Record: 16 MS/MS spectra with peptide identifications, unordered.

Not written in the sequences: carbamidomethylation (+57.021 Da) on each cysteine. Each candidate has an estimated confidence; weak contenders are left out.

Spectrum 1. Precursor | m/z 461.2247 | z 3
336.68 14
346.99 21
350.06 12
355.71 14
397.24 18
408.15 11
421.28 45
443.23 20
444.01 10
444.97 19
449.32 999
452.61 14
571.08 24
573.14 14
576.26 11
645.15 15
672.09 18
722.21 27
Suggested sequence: SHGIDLSTYSSSK (prob. 0.90)
PTMs: none
Calculated mass: 1380.6521 Da
Protein: NAD-dependent epimerase/dehydratase domain-containing protein (KP509_25G030000, A0A8T2RR85)
Position in protein: 346-358
Taxon: Ceratopteris richardii
Fragment annotation:
y5 571.08

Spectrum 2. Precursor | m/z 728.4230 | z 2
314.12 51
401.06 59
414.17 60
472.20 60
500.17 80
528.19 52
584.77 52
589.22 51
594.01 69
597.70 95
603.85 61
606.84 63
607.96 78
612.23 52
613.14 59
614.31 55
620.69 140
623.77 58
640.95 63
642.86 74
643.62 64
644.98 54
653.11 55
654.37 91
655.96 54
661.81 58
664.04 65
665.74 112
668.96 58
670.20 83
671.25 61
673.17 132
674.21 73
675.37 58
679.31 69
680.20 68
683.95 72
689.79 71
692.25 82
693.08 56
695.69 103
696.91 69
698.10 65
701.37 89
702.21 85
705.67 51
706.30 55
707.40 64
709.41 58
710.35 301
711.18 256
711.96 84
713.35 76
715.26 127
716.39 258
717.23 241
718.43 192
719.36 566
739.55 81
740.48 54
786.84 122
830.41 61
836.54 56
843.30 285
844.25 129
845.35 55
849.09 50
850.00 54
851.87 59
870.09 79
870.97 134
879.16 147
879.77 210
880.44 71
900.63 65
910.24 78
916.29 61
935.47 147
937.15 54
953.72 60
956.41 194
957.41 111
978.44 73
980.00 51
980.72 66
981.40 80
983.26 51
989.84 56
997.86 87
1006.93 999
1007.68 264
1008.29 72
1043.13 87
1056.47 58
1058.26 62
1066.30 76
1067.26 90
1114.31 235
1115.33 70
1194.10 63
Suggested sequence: GLDDVIGLTVTKPK (prob. 0.95)
PTMs: none
Calculated mass: 1454.8344 Da
Protein: GST C-terminal domain-containing protein (KP509_28G026400, A0A8T2RCD9)
Position in protein: 165-178
Taxon: Ceratopteris richardii
Fragment annotation:
b4 401.06
b5 500.17
b6 613.14
b7 670.20
y6 673.17
y6 13C 674.21
parent-H2O²⁺ 719.36
y8 843.30
y8 13C 844.25
y9 956.41
y9 13C 957.41
b10 983.26

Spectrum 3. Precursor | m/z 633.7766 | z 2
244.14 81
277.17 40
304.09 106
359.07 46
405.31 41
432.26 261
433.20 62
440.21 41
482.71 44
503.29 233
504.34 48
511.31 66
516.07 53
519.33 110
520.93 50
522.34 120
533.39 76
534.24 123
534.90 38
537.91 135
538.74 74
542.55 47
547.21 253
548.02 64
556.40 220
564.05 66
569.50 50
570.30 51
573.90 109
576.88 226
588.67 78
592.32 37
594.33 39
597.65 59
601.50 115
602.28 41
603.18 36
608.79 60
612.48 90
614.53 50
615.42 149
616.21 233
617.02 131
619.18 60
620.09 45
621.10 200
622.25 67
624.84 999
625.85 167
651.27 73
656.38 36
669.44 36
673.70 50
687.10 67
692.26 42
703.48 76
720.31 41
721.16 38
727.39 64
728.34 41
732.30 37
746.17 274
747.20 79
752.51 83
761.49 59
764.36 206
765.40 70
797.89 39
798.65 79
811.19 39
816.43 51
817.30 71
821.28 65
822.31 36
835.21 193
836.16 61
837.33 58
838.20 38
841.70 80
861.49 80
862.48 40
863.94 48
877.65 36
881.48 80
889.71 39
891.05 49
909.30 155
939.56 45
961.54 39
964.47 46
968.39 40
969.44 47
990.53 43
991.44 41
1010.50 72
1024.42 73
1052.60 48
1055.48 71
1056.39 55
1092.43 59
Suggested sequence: [Acetyl]-MEM[Oxidation]NSLAQER (prob. 0.99)
PTMs: acetylation on the N-terminus and oxidation on M3
Calculated mass: 1265.5380 Da
Protein: Acyl-coenzyme A oxidase (KP509_03G028100, A0A8T2V624)
Position in protein: 1-10
Taxon: Ceratopteris richardii
Fragment annotation:
y2 304.09
y3 432.26
y3 13C 433.20
y4 503.29
y4 13C 504.34
b4-NH3 or y9²⁺ 547.21
b4 564.05
y5 616.21
parent-H2O²⁺ 624.84
b5 651.27
b6-H2O 746.17
b6 764.36
b6 13C 765.40
b7 835.21
b7 13C 836.16
y8 964.47
b9 1092.43

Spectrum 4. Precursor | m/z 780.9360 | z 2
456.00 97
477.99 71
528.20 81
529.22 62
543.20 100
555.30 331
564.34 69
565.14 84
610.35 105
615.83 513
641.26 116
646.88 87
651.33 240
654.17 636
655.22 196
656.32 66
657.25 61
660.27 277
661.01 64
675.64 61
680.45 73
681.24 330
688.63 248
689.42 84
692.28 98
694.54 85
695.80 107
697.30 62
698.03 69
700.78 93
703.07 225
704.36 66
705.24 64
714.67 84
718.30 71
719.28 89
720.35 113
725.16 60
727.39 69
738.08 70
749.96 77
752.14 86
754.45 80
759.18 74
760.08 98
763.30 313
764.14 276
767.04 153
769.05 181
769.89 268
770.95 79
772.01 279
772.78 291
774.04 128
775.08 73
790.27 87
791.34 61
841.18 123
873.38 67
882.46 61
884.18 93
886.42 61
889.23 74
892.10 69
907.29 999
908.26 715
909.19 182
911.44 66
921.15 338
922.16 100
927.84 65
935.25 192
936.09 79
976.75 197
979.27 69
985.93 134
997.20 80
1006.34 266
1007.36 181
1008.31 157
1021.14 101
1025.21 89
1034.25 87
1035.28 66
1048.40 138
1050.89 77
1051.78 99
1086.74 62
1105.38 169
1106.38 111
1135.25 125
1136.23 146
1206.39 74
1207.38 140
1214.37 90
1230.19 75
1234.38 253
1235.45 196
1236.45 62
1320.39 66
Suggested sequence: AVGVEVVPSQLSFTK (prob. 0.90)
PTMs: none
Calculated mass: 1559.8559 Da
Protein: Uncharacterized protein (KP509_02G062000, A0A8T2V9J3)
Position in protein: 716-730
Taxon: Ceratopteris richardii
Fragment annotation:
b5 456.00
b6 555.30
b7 654.17
b7 13C 655.22
y13²⁺ 695.80
parent-H2O²⁺ 772.01
y8-H2O 889.23
y8 907.29
y8 13C 908.26
y9 1006.34
y9 13C 1007.36
y10 1105.38
y10 13C 1106.38
y11 1234.38
y11 13C 1235.45

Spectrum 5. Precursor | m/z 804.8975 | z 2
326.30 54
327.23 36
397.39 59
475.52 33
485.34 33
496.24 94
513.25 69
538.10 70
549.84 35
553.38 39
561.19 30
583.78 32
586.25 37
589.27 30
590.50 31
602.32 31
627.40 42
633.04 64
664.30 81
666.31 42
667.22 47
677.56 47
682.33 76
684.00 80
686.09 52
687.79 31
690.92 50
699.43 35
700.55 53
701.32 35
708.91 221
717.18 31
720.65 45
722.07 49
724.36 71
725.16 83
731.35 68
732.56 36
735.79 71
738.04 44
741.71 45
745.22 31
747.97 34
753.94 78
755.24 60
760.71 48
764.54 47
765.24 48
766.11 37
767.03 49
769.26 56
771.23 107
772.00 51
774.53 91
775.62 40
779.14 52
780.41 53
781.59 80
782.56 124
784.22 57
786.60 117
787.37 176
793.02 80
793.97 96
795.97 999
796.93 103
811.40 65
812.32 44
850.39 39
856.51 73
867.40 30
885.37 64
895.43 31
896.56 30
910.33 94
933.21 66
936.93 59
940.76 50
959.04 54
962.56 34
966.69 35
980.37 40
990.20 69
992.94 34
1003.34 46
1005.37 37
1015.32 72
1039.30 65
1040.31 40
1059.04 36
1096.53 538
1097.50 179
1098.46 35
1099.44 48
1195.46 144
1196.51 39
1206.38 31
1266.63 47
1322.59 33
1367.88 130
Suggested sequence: QLTAVGEVSGEEFSR (prob. 0.99)
PTMs: none
Calculated mass: 1607.7791 Da
Protein: Glucosamine 6-phosphate N-acetyltransferase (KP509_15G055000, A0A8T2T4P4)
Position in protein: 32-46
Taxon: Ceratopteris richardii
Fragment annotation:
b3-NH3 326.30
a5 485.34
b5-NH3 496.24
b5 513.25
b6-NH3 553.38
y5 667.22
b7-NH3 682.33
b7 699.43
y6 724.36
b8-H2O 780.41
parent-H2O²⁺ 795.97
y7 811.40
y7 13C 812.32
b9-H2O 867.40
b9 885.37
y8 910.33
y10 1096.53
y10 13C 1097.50
y11 1195.46
y11 13C 1196.51
y12 1266.63
y13 1367.88

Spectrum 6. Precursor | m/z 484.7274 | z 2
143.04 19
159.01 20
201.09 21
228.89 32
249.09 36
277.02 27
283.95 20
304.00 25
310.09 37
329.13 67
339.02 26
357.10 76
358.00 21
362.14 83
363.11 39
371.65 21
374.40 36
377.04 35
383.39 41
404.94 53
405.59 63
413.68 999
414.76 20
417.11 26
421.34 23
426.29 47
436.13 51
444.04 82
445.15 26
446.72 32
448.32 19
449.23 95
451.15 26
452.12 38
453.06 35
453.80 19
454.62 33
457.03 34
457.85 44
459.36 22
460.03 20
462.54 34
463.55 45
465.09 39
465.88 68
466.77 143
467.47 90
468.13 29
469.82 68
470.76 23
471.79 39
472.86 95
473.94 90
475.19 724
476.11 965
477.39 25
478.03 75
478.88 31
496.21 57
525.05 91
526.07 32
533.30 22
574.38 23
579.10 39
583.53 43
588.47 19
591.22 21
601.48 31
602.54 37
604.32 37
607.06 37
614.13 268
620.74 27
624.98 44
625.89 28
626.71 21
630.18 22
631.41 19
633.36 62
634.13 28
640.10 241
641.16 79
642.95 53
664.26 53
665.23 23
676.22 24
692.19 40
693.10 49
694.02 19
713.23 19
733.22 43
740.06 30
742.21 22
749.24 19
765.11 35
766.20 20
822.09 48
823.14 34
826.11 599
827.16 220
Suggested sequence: AAWDYSQK (prob. 0.99)
PTMs: none
Calculated mass: 967.4399 Da
Fragment annotation:
b3 329.13
y3 362.14
y6²⁺ 413.68
b4 444.04
b4 13C 445.15
y7²⁺ 449.23
y4 525.05
y4 13C 526.07
b5 607.06
y5 640.10
y5 13C 641.16
b6-H2O 676.22
y6 826.11
y6 13C 827.16

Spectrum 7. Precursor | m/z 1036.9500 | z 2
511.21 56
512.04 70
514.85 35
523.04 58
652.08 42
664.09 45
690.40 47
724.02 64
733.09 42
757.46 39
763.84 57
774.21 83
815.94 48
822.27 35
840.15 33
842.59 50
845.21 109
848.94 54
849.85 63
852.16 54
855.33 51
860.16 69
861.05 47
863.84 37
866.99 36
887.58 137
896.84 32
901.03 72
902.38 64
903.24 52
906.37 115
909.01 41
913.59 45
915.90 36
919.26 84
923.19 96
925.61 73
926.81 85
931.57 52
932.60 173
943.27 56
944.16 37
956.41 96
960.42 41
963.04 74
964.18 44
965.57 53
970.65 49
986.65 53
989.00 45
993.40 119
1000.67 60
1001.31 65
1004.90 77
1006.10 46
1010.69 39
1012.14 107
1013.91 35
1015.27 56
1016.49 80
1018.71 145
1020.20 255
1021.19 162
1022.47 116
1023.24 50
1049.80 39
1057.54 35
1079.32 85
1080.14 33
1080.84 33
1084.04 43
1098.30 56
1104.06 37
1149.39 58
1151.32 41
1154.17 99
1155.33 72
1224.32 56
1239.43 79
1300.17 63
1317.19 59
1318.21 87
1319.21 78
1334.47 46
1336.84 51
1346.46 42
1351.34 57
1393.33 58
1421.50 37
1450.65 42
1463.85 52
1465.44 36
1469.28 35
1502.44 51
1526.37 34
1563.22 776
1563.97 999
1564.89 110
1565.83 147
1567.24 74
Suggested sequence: GFGFVTFYNDSDAEAAM[Oxidation]SK (prob. 0.90)
PTMs: oxidation on M17
Calculated mass: 2071.8833 Da
Protein: RRM domain-containing protein (KP509_35G013300, A0A8T2QFB4)
Position in protein: 80-98
Taxon: Ceratopteris richardii
Fragment annotation:
y5 523.04
y6 652.08
y14-H2O²⁺ 774.21
y16²⁺ 906.37
b8 919.26
b9-H2O 1015.27
b9-NH3 1016.49
y11 1154.17
y11 13C 1155.33
b13 1421.50

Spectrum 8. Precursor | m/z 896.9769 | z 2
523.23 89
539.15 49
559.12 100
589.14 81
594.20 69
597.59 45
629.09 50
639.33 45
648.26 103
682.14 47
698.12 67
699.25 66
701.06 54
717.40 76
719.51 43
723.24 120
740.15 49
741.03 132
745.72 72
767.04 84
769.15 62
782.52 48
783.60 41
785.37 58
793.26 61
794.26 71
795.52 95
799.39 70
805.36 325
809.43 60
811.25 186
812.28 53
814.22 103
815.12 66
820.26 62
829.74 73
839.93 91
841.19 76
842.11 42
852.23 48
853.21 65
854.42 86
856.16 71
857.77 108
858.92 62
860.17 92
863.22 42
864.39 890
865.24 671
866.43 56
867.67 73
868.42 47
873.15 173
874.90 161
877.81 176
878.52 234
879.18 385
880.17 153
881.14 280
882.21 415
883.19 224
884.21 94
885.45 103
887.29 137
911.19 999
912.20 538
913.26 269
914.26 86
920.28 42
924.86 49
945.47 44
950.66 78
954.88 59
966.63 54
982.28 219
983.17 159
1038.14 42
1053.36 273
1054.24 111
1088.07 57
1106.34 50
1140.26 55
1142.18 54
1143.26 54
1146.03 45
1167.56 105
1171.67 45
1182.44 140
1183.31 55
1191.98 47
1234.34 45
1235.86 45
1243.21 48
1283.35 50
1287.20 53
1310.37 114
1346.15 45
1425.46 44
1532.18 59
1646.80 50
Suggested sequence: LAQGLGAEAAPPSAPDTVK (prob. 0.99)
PTMs: none
Calculated mass: 1791.9367 Da
Protein: Ribosomal protein L19 (KP509_07G087100, A0A8T2UKC4)
Position in protein: 181-199
Taxon: Ceratopteris richardii
Fragment annotation:
y5 559.12
b7-NH3 594.20
b8-NH3 723.24
b8 740.15
b9-H2O 793.26
b9-NH3 794.26
y17²⁺ 805.36
b9 811.25
b9 13C 812.28
y8 814.22
y8 13C 815.12
b10 882.21
b10 13C 883.19
y9 911.19
y9 13C 912.20
y10 982.28
y10 13C 983.17
y11 1053.36
y11 13C 1054.24
y12 1182.44
y12 13C 1183.31
b14 1234.34
y14 1310.37

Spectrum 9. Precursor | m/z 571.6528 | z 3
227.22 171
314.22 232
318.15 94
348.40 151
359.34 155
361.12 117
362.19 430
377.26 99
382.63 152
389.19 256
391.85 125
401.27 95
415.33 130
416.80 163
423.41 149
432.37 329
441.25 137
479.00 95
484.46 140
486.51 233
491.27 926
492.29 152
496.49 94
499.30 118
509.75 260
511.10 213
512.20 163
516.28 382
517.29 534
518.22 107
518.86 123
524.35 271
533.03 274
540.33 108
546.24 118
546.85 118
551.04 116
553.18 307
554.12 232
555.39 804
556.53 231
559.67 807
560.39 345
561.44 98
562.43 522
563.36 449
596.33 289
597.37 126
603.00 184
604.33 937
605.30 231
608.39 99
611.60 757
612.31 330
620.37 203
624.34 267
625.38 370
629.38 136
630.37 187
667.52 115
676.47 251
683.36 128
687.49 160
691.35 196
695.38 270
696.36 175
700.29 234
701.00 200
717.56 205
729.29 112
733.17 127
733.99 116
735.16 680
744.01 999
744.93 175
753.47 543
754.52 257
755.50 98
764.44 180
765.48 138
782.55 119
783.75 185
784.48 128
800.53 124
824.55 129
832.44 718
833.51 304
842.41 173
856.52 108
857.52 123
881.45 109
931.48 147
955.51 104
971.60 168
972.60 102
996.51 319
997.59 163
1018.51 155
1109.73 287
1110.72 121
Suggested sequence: ILSPGQVSVDLLEGGTK (prob. 0.99)
PTMs: none
Calculated mass: 1711.9356 Da
Protein: Dihydrolipoyl dehydrogenase (KP509_33G058700, A0A8T2QQI5)
Position in protein: 167-183
Taxon: Ceratopteris richardii
Fragment annotation:
b2 227.22
b3 314.22
y4 362.19
b8²⁺ 391.85
y8²⁺ 416.80
b9-H2O²⁺ 432.37
b9²⁺ 441.25
y5 491.27
y5 13C 492.29
y10²⁺ 509.75
b11²⁺ 555.39
y11²⁺ 559.67
b6 596.33
b6 13C 597.37
y6 604.33
y6 13C 605.30
b12²⁺ 611.60
b13²⁺ 676.47
b7 695.38
y14²⁺ or y7-NH3 700.29
y15²⁺ 744.01
b8-H2O 764.44
y16²⁺ 800.53
y8 832.44
y8 13C 833.51
b9 881.45
y9 931.48
b10 996.51
b10 13C 997.59
y10 1018.51

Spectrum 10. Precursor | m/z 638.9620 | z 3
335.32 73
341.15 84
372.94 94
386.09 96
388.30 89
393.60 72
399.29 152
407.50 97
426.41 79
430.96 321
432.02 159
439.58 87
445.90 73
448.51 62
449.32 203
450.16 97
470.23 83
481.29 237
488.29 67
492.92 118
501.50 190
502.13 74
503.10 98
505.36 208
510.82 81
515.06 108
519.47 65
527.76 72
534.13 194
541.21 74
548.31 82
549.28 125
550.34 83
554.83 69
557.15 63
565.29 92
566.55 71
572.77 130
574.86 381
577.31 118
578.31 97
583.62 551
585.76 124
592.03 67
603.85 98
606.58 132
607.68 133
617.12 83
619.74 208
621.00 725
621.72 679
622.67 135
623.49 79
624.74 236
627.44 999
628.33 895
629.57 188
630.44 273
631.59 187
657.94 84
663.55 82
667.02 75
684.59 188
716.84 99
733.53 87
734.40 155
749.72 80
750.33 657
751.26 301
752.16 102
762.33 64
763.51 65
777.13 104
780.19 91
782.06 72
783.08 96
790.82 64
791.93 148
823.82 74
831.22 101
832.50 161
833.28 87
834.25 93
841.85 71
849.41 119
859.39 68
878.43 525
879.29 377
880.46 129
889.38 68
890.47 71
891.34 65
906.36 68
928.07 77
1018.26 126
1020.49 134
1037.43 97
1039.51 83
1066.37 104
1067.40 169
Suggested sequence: QKETSSTSGMQDSVNTSK (prob. 0.99)
PTMs: none
Calculated mass: 1913.8636 Da
Protein: Diphosphomevalonate decarboxylase (KP509_03G050200, A0A8T2V3X2)
Position in protein: 216-233
Taxon: Ceratopteris richardii
Fragment annotation:
y3 335.32
b3 386.09
y4 449.32
b4-NH3 470.23
y9²⁺ 505.36
b10²⁺ 519.47
y5 548.31
y11²⁺ 577.31
b11²⁺ 583.62
b13²⁺ 684.59
y7 750.33
y7 13C 751.26
b7 762.33
b15²⁺ 790.82
b8 849.41
y8 878.43
y8 13C 879.29
b9 906.36
b10 1037.43
y10 1066.37

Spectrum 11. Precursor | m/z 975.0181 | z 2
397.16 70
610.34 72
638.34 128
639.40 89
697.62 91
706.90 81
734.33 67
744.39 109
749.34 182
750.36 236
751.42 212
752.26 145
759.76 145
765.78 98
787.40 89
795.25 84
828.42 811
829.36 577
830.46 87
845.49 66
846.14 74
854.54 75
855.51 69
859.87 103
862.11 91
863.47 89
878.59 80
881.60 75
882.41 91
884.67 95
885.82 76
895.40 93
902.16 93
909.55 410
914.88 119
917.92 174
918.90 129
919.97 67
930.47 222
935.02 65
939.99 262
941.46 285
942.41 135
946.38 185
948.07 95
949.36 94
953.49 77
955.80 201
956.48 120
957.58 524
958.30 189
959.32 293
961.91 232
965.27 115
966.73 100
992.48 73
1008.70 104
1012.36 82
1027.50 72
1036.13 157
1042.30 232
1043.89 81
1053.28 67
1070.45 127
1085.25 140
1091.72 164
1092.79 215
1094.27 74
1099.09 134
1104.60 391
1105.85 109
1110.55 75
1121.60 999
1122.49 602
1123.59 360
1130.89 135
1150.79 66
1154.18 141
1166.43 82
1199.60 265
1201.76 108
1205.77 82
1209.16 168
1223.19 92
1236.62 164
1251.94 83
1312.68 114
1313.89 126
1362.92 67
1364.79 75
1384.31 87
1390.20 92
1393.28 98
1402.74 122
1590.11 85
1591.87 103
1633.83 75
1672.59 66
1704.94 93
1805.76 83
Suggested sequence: FYNVLIEELPSNVADLI (prob. 0.90)
PTMs: none
Calculated mass: 1948.0193 Da
Protein: RNA helicase (KP509_21G079100, A0A8T2SD91)
Position in protein: 393-409
Taxon: Ceratopteris richardii
Fragment annotation:
a3 397.16
b6 750.36
y8 828.42
y9 941.46
y9 13C 942.41
y10 1070.45
b9-NH3 1104.60
b9 1121.60
b9 13C 1122.49
y11 1199.60
y12 1312.68
b12-NH3 1402.74
b15 1704.94

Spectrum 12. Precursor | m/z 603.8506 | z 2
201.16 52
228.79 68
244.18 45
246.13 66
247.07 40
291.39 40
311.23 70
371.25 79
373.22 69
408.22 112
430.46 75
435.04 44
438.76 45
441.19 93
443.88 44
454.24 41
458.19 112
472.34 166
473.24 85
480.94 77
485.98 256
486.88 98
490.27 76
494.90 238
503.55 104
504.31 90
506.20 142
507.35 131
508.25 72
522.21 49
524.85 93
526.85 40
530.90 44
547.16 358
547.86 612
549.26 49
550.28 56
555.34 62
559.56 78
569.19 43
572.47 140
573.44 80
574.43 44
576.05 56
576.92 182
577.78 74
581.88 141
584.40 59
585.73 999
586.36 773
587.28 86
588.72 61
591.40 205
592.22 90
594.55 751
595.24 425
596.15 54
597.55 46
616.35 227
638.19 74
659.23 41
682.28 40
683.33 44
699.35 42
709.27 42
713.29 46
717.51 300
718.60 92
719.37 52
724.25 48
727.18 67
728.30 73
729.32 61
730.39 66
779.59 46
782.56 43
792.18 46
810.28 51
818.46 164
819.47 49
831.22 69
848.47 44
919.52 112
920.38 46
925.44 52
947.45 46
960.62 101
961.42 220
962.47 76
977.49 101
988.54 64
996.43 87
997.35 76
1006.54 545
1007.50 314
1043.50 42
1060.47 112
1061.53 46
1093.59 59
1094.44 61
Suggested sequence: VTSTTTGSVILK (prob. 0.99)
PTMs: none
Calculated mass: 1205.6867 Da
Protein: argininosuccinate synthase (KP509_16G053400, A0A8T2T0D4)
Position in protein: 429-440
Taxon: Ceratopteris richardii
Fragment annotation:
b2 201.16
b4-H2O 371.25
y3 373.22
y4 472.34
b5 490.27
y10-H2O²⁺ 494.90
b6 591.40
b6 13C 592.22
parent-H2O²⁺ 594.55
y6 616.35
y7-H2O 699.35
y7 717.51
y7 13C 718.60
y8 818.46
y8 13C 819.47
y9 919.52
y9 13C 920.38
b10 947.45
y10-H2O 988.54
y10 1006.54
y10 13C 1007.50
b11 1060.47
b11 13C 1061.53

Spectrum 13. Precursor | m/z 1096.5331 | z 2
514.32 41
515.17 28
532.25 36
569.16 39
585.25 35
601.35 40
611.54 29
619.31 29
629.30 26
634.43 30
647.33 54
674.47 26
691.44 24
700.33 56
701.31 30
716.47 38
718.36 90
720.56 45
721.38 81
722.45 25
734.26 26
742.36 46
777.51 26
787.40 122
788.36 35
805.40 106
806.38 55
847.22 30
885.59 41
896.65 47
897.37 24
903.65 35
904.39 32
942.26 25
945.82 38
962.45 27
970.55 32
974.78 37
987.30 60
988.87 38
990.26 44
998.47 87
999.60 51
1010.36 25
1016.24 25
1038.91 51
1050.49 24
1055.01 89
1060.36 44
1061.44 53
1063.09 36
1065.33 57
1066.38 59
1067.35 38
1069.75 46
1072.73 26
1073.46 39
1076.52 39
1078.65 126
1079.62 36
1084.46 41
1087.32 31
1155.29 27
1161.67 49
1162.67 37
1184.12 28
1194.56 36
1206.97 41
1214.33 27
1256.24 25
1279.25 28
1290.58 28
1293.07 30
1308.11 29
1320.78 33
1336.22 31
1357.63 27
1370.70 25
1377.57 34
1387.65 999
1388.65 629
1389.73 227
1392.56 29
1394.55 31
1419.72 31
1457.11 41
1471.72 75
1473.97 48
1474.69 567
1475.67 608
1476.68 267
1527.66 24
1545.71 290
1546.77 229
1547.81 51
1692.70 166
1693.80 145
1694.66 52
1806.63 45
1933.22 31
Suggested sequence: ADSILFASPEYNYSMSGVLK (prob. 0.99)
PTMs: none
Calculated mass: 2191.0507 Da
Protein: NAD(P)H dehydrogenase (quinone) (KP509_33G026700, A0A8T2QNL8)
Position in protein: 119-138
Taxon: Ceratopteris richardii
Fragment annotation:
a6 619.31
b6-H2O 629.30
y6 634.43
b6 647.33
b7-H2O 700.33
b7-H2O 13C 701.31
b7 718.36
y7 721.38
y7 13C 722.45
b8-H2O 787.40
b8-H2O 13C 788.36
b8 805.40
b8 13C 806.38
y9 998.47
y9 13C 999.60
b11 1194.56
y12-NH3 1370.70
y12 1387.65
y12 13C 1388.65
b13 1471.72
y13 1474.69
y13 13C 1475.67
y14-H2O 1527.66
y14 1545.71
y14 13C 1546.77
y15 1692.70
y15 13C 1693.80

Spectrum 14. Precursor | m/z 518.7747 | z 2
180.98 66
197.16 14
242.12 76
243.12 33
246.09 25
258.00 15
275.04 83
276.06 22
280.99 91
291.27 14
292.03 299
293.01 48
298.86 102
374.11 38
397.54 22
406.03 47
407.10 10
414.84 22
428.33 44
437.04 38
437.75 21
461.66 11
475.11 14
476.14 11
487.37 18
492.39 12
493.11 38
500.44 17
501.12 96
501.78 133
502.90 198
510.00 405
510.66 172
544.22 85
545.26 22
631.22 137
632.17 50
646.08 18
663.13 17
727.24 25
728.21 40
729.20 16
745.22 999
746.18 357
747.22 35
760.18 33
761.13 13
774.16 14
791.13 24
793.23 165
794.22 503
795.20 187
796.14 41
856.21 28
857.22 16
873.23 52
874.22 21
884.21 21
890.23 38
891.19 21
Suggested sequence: YQNSGLQVK (prob. 0.99)
PTMs: none
Calculated mass: 1035.5349 Da
Protein: UTP--glucose-1-phosphate uridylyltransferase (KP509_39G026800, A0A8T2PZY5)
Position in protein: 155-163
Taxon: Ceratopteris richardii
Fragment annotation:
y2 246.09
b2-NH3 275.04
b2 292.03
y3 374.11
b3 406.03
b3 13C 407.10
b4-H2O 475.11
b4 493.11
parent-H2O²⁺ 510.00
parent-NH3²⁺ 510.66
y5 544.22
y5 13C 545.26
y6 631.22
y6 13C 632.17
b6 663.13
y7-H2O 727.24
y7-NH3 728.21
y7-NH3 13C 729.20
y7 745.22
y7 13C 746.18
b7 791.13
b8-NH3 873.23
b8-NH3 13C 874.22
b8 890.23
b8 13C 891.19

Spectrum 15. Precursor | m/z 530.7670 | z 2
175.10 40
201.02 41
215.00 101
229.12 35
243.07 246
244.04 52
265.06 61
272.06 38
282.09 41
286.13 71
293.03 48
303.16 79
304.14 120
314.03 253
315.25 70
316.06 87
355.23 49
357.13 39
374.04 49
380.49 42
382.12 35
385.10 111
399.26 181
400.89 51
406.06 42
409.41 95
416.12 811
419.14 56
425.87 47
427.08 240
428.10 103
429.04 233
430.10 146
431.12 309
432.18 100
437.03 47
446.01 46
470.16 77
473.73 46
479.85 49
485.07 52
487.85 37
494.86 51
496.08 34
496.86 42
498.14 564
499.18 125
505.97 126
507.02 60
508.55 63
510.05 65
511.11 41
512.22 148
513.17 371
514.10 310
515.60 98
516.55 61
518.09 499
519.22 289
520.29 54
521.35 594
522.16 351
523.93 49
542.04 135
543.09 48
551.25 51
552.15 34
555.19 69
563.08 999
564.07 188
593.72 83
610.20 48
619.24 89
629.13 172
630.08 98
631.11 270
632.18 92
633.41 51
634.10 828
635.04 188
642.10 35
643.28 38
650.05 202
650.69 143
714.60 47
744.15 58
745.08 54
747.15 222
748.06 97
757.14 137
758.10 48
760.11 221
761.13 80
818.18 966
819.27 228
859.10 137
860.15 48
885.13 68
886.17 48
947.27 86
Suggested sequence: IEALAGSDER (prob. 0.99)
PTMs: none
Calculated mass: 1059.5197 Da
Protein: glutathione transferase (KP509_05G069400, A0A8T2URL7)
Position in protein: 123-132
Taxon: Ceratopteris richardii
Fragment annotation:
y1 175.10
a2 215.00
b2 243.07
y2 304.14
b3 314.03
y3 419.14
b4 427.08
a5 470.16
b5 498.14
b5 13C 499.18
y4 505.97
parent-H2O²⁺ 521.35
b6 555.19
y5 563.08
y5 13C 564.07
y6 634.10
y6 13C 635.04
b7 642.10
y7 747.15
y7 13C 748.06
b8 757.14
b8 13C 758.10
y8 818.18
y8 13C 819.27
y9 947.27

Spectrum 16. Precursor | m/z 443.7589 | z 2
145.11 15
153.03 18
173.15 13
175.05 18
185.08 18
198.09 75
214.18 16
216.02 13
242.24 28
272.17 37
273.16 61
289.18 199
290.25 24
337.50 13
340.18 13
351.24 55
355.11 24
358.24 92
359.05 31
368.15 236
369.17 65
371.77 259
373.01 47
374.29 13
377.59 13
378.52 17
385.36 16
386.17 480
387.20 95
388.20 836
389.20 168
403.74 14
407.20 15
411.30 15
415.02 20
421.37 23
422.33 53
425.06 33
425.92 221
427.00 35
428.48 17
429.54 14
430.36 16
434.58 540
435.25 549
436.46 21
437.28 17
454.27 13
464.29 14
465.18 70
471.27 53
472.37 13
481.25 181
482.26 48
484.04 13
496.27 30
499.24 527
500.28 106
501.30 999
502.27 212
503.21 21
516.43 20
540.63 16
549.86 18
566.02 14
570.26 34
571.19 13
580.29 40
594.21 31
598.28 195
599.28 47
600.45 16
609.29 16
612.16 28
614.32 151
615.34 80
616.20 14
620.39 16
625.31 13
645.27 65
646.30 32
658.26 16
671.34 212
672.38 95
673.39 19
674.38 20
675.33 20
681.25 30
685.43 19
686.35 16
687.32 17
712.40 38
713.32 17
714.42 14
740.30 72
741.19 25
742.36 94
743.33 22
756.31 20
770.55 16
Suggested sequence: GSAGLIVNR (prob. 0.99)
PTMs: none
Calculated mass: 885.5032 Da
Protein: Uncharacterized protein (KP509_21G023800, A0A8T2SA27)
Position in protein: 111-119
Taxon: Ceratopteris richardii
Fragment annotation:
b3-H2O 198.09
y2-NH3 272.17
b4 273.16
y2 289.18
b5-H2O 368.15
b5-H2O 13C 369.17
y7²⁺ 371.77
b5 386.17
b5 13C 387.20
y3 388.20
y3 13C 389.20
parent-H2O²⁺ 434.58
a6 471.27
b6-H2O 481.25
b6-H2O 13C 482.26
b6 499.24
b6 13C 500.28
y4 501.30
y4 13C 502.27
b7-H2O 580.29
b7 598.28
b7 13C 599.28
y5 614.32
y5 13C 615.34
y6 671.34
y6 13C 672.38
b8 712.40
b8 13C 713.32
y7 742.36
y7 13C 743.33

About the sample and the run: In terms of species, the sample is from Ceratopteris richardii. Proteolysis was carried out with trypsin. The experiment used Orbitrap Fusion as its mass spectrometer. The fragment scans are low resolution (about ±0.5 m/z).